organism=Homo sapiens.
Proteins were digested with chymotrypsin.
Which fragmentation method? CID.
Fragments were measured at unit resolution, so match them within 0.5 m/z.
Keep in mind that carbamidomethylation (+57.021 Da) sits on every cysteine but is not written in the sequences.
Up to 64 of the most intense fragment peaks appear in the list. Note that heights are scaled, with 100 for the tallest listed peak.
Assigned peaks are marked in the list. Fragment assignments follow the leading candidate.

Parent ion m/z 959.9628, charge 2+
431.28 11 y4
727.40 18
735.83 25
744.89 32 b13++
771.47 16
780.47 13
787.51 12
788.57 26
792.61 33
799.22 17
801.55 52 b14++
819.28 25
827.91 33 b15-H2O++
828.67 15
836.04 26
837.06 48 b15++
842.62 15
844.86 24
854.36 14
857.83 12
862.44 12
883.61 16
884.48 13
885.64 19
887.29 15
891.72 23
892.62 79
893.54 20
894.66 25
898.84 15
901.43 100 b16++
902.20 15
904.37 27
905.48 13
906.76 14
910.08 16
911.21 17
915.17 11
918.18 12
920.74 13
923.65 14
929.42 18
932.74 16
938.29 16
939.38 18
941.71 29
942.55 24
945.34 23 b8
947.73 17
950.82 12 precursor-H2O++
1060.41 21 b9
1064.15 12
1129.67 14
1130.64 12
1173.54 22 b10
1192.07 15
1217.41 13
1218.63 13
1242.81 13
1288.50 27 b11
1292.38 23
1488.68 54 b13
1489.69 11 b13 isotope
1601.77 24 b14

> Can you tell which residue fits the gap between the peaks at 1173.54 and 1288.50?
The gap is 114.96, which matches aspartate (D), residue mass 115.03.

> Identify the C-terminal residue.
Valine, symbol V.

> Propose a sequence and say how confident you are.
SMDNNRNLDLDSIIAEV (99%)

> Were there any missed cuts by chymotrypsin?
2 skipped, after L8 and L10.